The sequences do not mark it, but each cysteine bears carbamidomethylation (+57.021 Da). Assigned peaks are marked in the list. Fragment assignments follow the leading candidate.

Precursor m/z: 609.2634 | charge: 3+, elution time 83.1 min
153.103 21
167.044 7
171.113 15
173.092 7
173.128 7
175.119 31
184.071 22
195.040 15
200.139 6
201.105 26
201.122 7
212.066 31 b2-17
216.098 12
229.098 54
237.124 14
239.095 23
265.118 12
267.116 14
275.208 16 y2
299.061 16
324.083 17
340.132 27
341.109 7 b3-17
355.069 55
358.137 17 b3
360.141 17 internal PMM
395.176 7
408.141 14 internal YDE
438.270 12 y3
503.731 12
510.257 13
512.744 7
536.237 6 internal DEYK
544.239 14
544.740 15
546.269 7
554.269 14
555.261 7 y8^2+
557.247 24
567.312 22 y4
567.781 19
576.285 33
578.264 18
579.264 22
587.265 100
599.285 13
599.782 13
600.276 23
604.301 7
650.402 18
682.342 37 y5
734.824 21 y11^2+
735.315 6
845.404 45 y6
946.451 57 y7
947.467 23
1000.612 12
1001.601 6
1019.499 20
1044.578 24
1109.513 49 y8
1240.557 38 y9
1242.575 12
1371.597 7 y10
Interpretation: NNEPMMYTYDEYKK
Estimated probability: 0.99
Not ruled out: none found
Mods: none; Calculated mass: 1824.7699 Da; Intensity explained: 31%; Bonds covered: 10 of 13; From protein: Collagen alpha-1(VIII) chain (Col8a1, Q00780); Protein positions: 681-694; Observed mass: 1824.768 Da

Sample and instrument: Organism of origin: Mus musculus. The sample: strain: conditionally immortalized mouse podocyte line; material: differentiated podocytes (cultured cells); treatment: dasatinib; dose: 2 µM; time: 1 h treatment; extract: phosphotyrosine immunoprecipitation, in-gel trypsin digest. Proteins were digested with trypsin. The measurements were made on Q Exactive.